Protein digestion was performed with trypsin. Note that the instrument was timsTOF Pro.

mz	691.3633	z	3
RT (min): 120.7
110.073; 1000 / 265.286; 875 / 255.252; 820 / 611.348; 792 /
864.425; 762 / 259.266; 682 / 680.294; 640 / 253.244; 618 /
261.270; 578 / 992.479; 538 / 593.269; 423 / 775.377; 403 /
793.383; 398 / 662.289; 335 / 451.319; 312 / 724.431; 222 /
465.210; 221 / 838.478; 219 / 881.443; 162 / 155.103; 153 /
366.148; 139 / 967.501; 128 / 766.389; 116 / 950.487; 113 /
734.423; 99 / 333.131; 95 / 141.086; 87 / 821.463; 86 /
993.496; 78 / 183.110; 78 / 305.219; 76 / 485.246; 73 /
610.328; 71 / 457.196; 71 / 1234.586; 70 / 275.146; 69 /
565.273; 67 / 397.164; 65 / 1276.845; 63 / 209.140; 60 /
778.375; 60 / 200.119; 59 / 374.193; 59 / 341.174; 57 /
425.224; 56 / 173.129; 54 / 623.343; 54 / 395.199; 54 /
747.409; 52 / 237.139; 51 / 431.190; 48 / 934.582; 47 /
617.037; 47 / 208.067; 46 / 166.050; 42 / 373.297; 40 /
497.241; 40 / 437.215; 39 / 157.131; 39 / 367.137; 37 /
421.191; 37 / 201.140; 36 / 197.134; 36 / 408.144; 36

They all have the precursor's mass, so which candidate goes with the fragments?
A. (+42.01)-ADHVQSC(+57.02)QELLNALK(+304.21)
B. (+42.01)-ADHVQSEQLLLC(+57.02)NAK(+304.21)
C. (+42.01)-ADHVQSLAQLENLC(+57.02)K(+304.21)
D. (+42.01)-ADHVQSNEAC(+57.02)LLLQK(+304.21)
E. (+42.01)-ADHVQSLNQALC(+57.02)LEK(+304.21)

C, that is, (+42.01)-ADHVQSLAQLENLC(+57.02)K(+304.21). Ion types: b and y; matched: 5 for A, 5 for B, 13 for C, 5 for D and 6 for E.

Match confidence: firm
Annotated peaks:
  110.073 immonium H
  366.148 b3
  437.215 a4
  451.319 y1
  465.210 b4
  565.273 a5
  593.269 b5
  611.348 y2
  662.289 b6-H2O
  680.294 b6
  724.431 y3
  775.377 b7-H2O
  793.383 b7
  821.463 y4-NH3
  838.478 y4
  864.425 b8
  950.487 y5-NH3
  967.501 y5
  992.479 b9
  1234.586 b11